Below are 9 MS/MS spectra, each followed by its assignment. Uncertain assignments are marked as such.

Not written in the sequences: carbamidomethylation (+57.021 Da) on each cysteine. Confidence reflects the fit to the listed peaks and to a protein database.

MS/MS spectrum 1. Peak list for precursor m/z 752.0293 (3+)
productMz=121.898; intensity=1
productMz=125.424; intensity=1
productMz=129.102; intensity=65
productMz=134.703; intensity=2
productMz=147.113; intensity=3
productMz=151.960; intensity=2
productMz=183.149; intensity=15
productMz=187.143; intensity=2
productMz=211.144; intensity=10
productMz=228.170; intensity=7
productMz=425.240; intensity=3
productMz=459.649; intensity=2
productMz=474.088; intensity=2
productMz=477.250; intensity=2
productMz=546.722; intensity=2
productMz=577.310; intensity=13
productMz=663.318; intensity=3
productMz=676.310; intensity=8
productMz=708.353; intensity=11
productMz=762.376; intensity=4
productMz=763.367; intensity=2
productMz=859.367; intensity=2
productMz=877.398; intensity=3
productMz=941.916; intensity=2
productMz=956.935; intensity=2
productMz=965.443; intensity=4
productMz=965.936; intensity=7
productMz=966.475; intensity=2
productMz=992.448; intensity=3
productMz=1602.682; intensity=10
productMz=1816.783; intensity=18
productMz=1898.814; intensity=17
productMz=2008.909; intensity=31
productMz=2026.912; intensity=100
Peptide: VKPLVDSTWALEDVGEAMQK and a calcium ion in place of two protons (+37.947 Da), position not fixed by the fragments [probable, 90%]
Peak identities: 129.102 (y1-H2O) | 147.113 (y1) | 211.144 (b2-NH3) | 228.170 (b2) | 425.240 (internal-PLVD) | 477.250 (y4) | 663.318 (y6) | 676.310 (y18³⁺) | 762.376 (y7) | 859.367 (y15²⁺) | 877.398 (y8) | 956.935 (y17-NH3²⁺) | 965.443 (y17²⁺) | 1602.682 (y14) | 1816.783 (y16) | 2008.909 (y18-H2O) | 2026.912 (y18)

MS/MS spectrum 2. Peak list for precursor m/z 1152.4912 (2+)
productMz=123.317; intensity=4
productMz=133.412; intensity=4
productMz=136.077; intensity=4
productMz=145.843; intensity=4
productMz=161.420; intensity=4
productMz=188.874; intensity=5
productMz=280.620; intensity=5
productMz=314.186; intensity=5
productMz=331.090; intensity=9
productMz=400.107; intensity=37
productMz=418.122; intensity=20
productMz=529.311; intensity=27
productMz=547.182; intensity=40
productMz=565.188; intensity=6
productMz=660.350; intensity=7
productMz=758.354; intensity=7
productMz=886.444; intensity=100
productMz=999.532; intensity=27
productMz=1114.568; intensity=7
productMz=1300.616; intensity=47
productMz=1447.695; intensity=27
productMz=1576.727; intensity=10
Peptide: (+43.01)-DDGSFYEFGEDIPEMPERK [probable, 90%]
Monoisotopic mass: 2302.9688 Da
Organism: Trichoplusia ni
Stretches of unproven order: D1-G3, G9-E10, P13-E14, P16-K19
Peak identities: 136.077 (imm. Y) | 331.090 (b3) | 400.107 (b4-H2O) | 418.122 (b4) | 529.311 (y4) | 547.182 (b5-H2O) | 565.188 (b5) | 660.350 (y5) | 886.444 (y7) | 999.532 (y8) | 1114.568 (y9) | 1300.616 (y11) | 1447.695 (y12) | 1576.727 (y13)

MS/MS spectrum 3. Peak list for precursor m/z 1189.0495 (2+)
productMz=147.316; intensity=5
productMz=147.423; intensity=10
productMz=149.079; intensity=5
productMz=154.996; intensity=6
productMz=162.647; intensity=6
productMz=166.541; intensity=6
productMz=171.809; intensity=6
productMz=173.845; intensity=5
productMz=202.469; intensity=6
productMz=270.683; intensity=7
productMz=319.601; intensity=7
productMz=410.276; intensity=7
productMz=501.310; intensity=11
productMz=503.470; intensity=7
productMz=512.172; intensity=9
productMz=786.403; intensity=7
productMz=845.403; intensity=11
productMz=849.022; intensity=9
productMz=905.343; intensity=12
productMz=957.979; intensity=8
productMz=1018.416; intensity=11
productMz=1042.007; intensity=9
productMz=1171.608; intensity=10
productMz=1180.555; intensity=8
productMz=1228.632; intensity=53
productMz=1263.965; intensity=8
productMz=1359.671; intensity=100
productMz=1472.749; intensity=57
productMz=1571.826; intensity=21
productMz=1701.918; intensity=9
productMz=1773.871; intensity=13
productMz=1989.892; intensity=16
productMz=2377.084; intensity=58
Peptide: YMN(+0.98)GHSDVIMGGAVVNDDALAAR [probable, 85%]
Monoisotopic mass: 2376.0838 Da
Organism: Trichoplusia ni
Stretches of unproven order: Y1-M2, N3-H5, S6-D7, G12-V15, N16-D18, A19-R23
Peak identities: 501.310 (y5) | 786.403 (y16²⁺) | 845.403 (y8) | 905.343 (b8) | 1018.416 (b9) | 1042.007 (y21²⁺) | 1171.608 (y12) | 1180.555 (p-NH3²⁺) | 1228.632 (y13) | 1359.671 (y14) | 1472.749 (y15) | 1571.826 (y16) | 1773.871 (y18) | 2377.084 (p)

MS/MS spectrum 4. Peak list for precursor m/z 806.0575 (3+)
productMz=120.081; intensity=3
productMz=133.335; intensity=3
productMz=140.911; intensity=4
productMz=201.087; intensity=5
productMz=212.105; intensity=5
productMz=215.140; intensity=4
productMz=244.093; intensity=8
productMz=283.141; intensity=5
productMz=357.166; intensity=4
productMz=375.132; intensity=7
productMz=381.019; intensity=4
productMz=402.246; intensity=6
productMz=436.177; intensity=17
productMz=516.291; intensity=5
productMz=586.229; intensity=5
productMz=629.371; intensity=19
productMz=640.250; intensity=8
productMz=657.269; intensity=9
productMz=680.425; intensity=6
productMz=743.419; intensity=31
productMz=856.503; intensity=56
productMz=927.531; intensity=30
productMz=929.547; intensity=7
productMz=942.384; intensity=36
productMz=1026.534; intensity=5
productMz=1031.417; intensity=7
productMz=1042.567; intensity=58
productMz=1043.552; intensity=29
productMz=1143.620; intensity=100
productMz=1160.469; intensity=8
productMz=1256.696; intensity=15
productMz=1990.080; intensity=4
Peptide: QDMPNAMTAAELTN(+0.98)ALNLNNLR [secure, 99%]
Monoisotopic mass: 2415.1522 Da
Organism: Spodoptera frugiperda
Stretches of unproven order: Q1-D2, P4-N5, M7-A10, N20-R22
Peak identities: 201.087 (internal-AE) | 212.105 (internal-PN) | 215.140 (internal-LT) | 244.093 (b2) | 283.141 (internal-PNA) | 375.132 (b3) | 402.246 (y3) | 516.291 (y4) | 586.229 (b5) | 629.371 (y5) | 640.250 (b6-NH3) | 657.269 (b6) | 743.419 (y6) | 856.503 (y7) | 927.531 (y8) | 942.384 (b9-H2O) | 1031.417 (b10) | 1042.567 (y9) | 1143.620 (y10) | 1160.469 (b11) | 1256.696 (y11)

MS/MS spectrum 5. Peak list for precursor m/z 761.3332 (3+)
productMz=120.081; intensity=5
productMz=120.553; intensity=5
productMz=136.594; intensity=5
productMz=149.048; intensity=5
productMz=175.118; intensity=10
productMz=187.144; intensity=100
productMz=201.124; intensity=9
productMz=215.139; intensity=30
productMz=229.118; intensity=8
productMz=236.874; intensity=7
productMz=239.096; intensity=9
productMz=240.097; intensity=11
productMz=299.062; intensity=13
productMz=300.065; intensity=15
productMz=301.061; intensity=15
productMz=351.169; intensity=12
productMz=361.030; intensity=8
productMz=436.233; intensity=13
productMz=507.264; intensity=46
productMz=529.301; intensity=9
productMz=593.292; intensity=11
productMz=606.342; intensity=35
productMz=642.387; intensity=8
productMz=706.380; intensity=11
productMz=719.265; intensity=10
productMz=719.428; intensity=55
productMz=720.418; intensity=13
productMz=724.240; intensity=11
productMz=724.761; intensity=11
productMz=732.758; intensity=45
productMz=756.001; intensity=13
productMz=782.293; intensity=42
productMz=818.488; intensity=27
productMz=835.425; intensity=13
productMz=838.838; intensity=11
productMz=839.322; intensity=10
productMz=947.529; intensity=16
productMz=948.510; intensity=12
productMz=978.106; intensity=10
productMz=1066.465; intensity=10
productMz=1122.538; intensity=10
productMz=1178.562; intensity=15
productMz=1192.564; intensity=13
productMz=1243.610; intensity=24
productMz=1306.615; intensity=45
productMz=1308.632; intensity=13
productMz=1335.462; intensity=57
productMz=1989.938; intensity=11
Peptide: DGCLNHIEENDEVLVAGFGR and a calcium ion in place of two protons (+37.947 Da), position not fixed by the fragments [uncertain, 40%]
Peak identities: 120.081 (imm. F) | 175.118 (y1) | 201.124 (internal-EV-CO) | 229.118 (internal-EV) | 436.233 (y4) | 507.264 (y5) | 606.342 (y6) | 719.428 (y7) | 724.240 (b12-NH3²⁺) | 732.758 (b12²⁺) | 782.293 (b13²⁺) | 818.488 (y8) | 838.838 (b14²⁺) | 947.529 (y9) | 1335.462 (b11)

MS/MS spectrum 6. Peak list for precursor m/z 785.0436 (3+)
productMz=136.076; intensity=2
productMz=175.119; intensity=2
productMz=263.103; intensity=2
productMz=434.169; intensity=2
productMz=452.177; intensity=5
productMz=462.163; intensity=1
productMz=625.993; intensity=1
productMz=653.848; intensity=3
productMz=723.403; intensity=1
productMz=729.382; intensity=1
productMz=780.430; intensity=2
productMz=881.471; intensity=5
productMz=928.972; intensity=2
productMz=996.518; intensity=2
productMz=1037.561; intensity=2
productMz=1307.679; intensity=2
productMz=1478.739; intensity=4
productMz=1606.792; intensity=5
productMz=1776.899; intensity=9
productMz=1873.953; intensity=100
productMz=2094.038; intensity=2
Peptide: GSDGYPGLQGDRGPP(+15.99)GPPGLTGER [outside chance, 35%]
Peak identities: 136.076 (imm. Y) | 175.119 (y1) | 462.163 (b5-H2O) | 653.848 (y13²⁺) | 729.382 (y7) | 928.972 (y19-NH3²⁺) | 996.518 (y10) | 1478.739 (y15) | 1606.792 (y16) | 1776.899 (y18) | 1873.953 (y19) | 2094.038 (y21)

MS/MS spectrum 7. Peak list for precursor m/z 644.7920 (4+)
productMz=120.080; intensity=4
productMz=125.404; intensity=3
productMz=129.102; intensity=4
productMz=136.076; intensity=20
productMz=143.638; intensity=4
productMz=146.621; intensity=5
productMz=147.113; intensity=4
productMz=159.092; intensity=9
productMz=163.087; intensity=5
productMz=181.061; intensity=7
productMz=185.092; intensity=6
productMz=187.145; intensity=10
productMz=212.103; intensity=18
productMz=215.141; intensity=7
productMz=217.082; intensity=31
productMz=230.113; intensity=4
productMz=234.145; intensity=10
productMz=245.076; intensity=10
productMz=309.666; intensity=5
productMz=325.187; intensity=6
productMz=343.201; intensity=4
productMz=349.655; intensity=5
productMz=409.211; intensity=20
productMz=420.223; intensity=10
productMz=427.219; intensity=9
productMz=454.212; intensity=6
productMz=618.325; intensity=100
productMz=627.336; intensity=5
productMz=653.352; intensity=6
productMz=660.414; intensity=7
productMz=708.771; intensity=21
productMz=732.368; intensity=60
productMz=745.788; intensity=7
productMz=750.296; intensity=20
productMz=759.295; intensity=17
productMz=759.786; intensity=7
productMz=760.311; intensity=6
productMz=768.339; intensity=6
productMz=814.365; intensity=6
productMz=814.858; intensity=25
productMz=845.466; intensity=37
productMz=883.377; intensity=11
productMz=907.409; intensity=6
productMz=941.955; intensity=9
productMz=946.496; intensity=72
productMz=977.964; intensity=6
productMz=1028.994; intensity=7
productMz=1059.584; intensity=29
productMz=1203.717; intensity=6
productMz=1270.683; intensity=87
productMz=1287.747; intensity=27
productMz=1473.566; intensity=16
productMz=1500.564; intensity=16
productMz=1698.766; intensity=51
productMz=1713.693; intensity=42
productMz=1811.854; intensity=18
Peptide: DENYTAALADADQTITLNPTWSK with a calcium ion in place of two protons (+37.947 Da); the site is not settled [probable, 90%]
Organism: Trichoplusia ni
Peak identities: 129.102 (y1-H2O) | 136.076 (imm. Y) | 147.113 (y1) | 159.092 (imm. W) | 187.145 (internal-TI-CO) | 212.103 (internal-NP) | 215.141 (internal-TI) | 217.082 (a2) | 230.113 (internal-QT) | 234.145 (y2) | 245.076 (b2) | 309.666 (y5²⁺) | 325.187 (internal-LNP) | 420.223 (y3) | 618.325 (y5) | 732.368 (y6) | 814.365 (y14²⁺) | 941.955 (y17²⁺) | 946.496 (y8) | 1059.584 (y9) | 1270.683 (y11-H2O) | 1500.564 (b14-NH3) | 1698.766 (y15) | 1713.693 (b16-H2O) | 1811.854 (y16)

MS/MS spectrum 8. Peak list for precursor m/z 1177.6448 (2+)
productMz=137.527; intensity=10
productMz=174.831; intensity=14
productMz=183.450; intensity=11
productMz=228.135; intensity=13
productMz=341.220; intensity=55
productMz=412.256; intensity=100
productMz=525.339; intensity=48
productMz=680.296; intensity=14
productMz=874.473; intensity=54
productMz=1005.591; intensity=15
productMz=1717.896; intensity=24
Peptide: (+43.01)-AIIAIITNPVNSMVPIASEVMK [uncertain, 40%]
Peak identities: 228.135 (b2) | 341.220 (b3) | 412.256 (b4) | 525.339 (b5) | 874.473 (y8)

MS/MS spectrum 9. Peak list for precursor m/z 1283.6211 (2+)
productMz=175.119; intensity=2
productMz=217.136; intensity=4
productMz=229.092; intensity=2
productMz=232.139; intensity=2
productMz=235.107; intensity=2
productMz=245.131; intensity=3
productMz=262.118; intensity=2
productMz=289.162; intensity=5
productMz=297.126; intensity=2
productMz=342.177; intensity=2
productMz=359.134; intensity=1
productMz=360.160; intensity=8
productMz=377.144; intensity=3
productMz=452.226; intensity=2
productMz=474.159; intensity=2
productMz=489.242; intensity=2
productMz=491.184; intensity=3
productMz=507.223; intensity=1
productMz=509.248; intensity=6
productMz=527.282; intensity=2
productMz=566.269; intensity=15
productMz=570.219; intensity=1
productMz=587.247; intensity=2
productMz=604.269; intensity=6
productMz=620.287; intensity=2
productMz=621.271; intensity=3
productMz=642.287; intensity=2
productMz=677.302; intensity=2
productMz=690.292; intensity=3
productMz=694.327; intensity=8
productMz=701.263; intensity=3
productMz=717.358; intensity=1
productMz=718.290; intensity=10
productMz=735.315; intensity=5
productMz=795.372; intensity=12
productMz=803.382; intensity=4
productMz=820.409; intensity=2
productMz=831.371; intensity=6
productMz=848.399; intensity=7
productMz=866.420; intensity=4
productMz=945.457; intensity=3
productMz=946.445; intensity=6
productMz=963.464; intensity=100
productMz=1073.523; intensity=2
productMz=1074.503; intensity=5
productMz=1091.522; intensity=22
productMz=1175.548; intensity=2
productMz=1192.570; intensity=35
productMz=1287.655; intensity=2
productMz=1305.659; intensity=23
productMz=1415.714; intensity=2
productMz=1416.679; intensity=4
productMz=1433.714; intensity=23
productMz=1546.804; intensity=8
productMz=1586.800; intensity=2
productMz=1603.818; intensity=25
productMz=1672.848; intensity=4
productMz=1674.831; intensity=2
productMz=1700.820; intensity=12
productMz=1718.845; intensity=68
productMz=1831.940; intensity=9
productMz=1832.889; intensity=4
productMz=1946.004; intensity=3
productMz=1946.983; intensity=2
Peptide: MLDFNNIN(+0.98)GLQLTQPATQGGYGGR [secure, 99%]
Monoisotopic mass: 2565.2282 Da
Stretches of unproven order: M1-L2
Peak identities: 175.119 (y1) | 217.136 (a2) | 229.092 (internal-NN) | 232.139 (y2) | 245.131 (b2) | 262.118 (internal-FN) | 289.162 (y3) | 342.177 (internal-NNI) | 360.160 (b3) | 377.144 (internal-DFN) | 452.226 (y4) | 489.242 (internal-FNNI) | 507.223 (b4) | 509.248 (y5) | 566.269 (y6) | 621.271 (b5) | 677.302 (y7-NH3) | 694.327 (y7) | 717.358 (y14²⁺) | 718.290 (b6-NH3) | 735.315 (b6) | 795.372 (y8) | 831.371 (b7-NH3) | 848.399 (b7) | 866.420 (y9) | 945.457 (y10-H2O) | 946.445 (y10-NH3) | 963.464 (y10) | 1073.523 (y11-H2O) | 1074.503 (y11-NH3) | 1091.522 (y11) | 1175.548 (y12-NH3) | 1192.570 (y12) | 1287.655 (y13-H2O) | 1305.659 (y13) | 1415.714 (y14-H2O) | 1416.679 (y14-NH3) | 1433.714 (y14) | 1546.804 (y15) | 1586.800 (y16-NH3) | 1603.818 (y16) | 1672.848 (a15) | 1700.820 (b15) | 1718.845 (y17) | 1831.940 (y18) | 1946.004 (y19)

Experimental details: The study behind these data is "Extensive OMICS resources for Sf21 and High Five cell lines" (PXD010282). Species in the dataset: Spodoptera frugiperda and Trichoplusia ni. The peptides come from proteins digested with trypsin. Fragment m/z values are singly charged equivalents where a charge could be assigned, and as recorded otherwise.